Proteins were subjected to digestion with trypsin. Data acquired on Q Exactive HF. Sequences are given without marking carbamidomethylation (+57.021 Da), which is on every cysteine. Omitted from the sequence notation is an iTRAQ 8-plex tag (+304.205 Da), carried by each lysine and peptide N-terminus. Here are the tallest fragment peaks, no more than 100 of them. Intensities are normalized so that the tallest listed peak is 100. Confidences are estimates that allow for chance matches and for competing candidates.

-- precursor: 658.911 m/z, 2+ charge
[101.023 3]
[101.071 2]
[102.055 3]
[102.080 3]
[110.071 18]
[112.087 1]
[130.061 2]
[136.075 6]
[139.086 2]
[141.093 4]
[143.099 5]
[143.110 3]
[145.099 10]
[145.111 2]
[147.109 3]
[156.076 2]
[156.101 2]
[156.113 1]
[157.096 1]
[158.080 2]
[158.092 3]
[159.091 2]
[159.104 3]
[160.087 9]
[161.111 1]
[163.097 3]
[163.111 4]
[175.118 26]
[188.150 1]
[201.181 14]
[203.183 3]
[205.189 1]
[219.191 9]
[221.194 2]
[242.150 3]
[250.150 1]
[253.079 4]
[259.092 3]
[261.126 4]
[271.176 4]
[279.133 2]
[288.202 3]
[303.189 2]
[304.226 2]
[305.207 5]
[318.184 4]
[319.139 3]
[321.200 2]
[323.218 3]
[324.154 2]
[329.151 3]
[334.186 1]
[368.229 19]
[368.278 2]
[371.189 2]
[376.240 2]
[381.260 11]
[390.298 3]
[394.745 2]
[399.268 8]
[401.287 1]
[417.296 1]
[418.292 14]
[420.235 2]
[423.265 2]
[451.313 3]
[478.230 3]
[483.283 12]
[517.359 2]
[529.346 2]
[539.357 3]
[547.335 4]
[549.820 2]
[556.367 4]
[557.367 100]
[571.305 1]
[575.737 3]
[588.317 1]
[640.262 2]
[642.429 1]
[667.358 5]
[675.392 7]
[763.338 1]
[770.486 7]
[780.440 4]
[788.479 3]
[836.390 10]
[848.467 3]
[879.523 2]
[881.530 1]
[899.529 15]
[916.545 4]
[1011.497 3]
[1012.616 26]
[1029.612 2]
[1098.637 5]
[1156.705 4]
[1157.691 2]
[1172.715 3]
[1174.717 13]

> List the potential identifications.
LEQLQLLR
Probability: 99%
Close rivals: none close

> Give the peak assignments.
imm Q 101.071 | imm E 102.055 | imm R-NH3 112.087 | y1-NH3 158.092 | y1 175.118 | y2-NH3 271.176 | y2 288.202 | int(EQL) 371.189 | a1 390.298 | y3 401.287 | b1 418.292 | y4 529.346 | b2 547.335 | y5 642.429 | b3 675.392 | y6 770.486 | b4 788.479 | y7-H2O 881.530 | y7 899.529 | b5 916.545 | b6-NH3 1012.616 | b6 1029.612

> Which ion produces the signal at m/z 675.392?
m/z 675.392 represents b3, namely the first 3 residues (LEQ), charge 1+.

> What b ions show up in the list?
b1, b2, b3, b4, b5 and b6.

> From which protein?
Uncharacterized protein (C7M84_004030, A0A3R7SVL9), residues 406 to 413.